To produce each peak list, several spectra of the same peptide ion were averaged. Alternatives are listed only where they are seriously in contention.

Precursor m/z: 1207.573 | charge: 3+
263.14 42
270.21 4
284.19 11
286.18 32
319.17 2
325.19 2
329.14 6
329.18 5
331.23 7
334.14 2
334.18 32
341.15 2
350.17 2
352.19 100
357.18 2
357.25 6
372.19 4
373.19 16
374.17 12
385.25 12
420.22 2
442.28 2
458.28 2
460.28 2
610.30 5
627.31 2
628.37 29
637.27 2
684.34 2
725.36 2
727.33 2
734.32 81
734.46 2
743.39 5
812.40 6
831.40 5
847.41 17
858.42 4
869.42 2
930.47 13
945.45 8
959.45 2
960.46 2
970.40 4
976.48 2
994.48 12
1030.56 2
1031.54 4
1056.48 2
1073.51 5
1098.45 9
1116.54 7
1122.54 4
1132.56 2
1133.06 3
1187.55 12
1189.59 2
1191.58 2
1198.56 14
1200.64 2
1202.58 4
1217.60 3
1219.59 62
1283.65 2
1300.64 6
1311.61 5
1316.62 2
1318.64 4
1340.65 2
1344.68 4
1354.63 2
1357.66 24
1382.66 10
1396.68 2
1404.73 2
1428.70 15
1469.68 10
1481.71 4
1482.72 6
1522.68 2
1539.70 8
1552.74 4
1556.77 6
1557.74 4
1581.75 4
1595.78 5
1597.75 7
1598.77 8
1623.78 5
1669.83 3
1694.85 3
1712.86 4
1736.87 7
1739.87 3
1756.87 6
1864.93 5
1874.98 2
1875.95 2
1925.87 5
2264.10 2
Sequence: TALVPYSAEQMYQLVN[+0.9840]DVQSYPQFLPGC[+57.0215]TGSR (99%)
Monoisotopic mass: 3619.6963 Da
Backbone bonds with an ion: 17 of 31
Stretches of unproven order: T1-L3, P5-M11, Q13-L14, N16-V18, G27-C28, G30-R32
Ion assignments: 286.18 -> b3, 319.17 -> y3, 329.14 -> internal AEQ, 357.25 -> a4, 373.19 -> internal PQF, 385.25 -> b4, 420.22 -> y4, 610.30 -> y11^2+, 637.27 -> y6, 734.32 -> y7, 847.41 -> y8, 976.48 -> y9-18, 994.48 -> y9, 1122.54 -> y10, 1191.58 -> b11, 1219.59 -> y11, 1354.63 -> b12, 1382.66 -> y12, 1469.68 -> y13, 1595.78 -> b14, 1597.75 -> y14, 1598.77 -> y14 isotope, 1694.85 -> b15

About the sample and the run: Organism: Escherichia coli. For these spectra the fragmentation method was HCD.